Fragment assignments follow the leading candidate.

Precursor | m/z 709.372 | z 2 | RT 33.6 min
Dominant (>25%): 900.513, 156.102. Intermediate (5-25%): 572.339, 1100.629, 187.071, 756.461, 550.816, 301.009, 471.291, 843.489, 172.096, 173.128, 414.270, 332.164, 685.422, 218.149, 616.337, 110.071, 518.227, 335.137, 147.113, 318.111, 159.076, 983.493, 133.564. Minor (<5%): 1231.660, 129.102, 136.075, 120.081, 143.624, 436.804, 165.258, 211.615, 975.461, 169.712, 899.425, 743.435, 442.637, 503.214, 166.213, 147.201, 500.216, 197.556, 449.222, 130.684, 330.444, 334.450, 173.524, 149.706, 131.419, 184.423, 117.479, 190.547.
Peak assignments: 147.113 -> y1 +K, 218.149 -> y2 +A, 414.270 -> y4 +PV, 471.291 -> y5 +G, 572.339 -> y6 +T, 685.422 -> y7 +I, 756.461 -> y8 +A, 843.489 -> y9 +S, 900.513 -> y10 +G, 1100.629 -> y11 +K[Lactyl], 550.816 -> y11^2, 1231.660 -> y12 +M, 616.337 -> y12^2, 187.071 -> b2 +GE, 318.111 -> b3 +M, 518.227 -> b4 +K[Lactyl], 129.102 -> y1-18, 500.216 -> b4-18, 159.076 -> a2, 332.164 -> int MK[Lactyl]
Best hit: GEMK[Lactyl]GSAITGPVAK (probable, 90%)
Modifications: lactylation on K4
Calculated monoisotopic mass: 1416.7283 Da
Explained intensity: 59%
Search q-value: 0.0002
Protein match: Large ribosomal subunit protein uL14 (LOC113208753, A0A6J1ST61)
Neutral mass: 1416.729 Da

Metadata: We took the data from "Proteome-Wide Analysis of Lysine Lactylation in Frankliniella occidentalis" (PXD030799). The sample was prepared from Frankliniella sp. BIOUG14947-G11. Survey of lysine lactylation across the proteome of the western flower thrips, a vector of plant viruses. Whole thrips proteins were digested and lactylated peptides were enriched with an anti-lactyllysine antibody; there are no experimental groups. Sample details: material: whole insect; extract: anti-lactyllysine immunoaffinity enrichment. Proteolysis was carried out with trypsin. Setup: Q Exactive HF, HCD.